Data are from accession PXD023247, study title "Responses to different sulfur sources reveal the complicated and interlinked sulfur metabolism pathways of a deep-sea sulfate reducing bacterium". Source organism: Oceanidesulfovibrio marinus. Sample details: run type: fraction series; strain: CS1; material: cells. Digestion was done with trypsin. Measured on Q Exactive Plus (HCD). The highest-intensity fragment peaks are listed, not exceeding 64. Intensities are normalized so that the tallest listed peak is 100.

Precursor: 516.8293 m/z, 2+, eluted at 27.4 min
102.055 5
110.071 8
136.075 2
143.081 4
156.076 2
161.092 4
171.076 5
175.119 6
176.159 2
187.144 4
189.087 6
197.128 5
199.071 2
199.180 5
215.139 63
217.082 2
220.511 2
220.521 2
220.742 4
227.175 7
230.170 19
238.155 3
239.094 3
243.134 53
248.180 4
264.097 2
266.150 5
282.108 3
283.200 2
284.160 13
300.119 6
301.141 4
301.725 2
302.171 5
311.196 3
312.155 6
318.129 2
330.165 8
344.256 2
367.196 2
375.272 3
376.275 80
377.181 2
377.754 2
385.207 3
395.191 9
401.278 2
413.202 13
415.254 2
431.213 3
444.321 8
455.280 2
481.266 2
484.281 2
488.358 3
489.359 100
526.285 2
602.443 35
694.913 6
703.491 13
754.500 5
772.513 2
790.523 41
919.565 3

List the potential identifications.
LESTLLK[TMT6plex]
Posterior probability: 99%
Alternative assignments: n/a

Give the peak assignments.
102.055: imm. E, 161.092: internal ST-CO, 171.076: internal ST-H2O, 189.087: internal ST, 199.071: internal ES-H2O, 199.180: internal LL-CO, 215.139: a2, 217.082: internal ES, 227.175: internal LL, 230.170: tag ion, 243.134: b2, 300.119: internal EST-H2O, 302.171: a3, 312.155: b3-H2O, 318.129: internal EST, 330.165: b3, 376.275: y1, 413.202: b4-H2O, 415.254: internal STLL, 431.213: b4, 489.359: y2, 526.285: b5-H2O, 602.443: y3, 703.491: y4, 772.513: y5-H2O, 790.523: y5, 919.565: y6

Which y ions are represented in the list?
y1, y2, y3, y4, y5 and y6.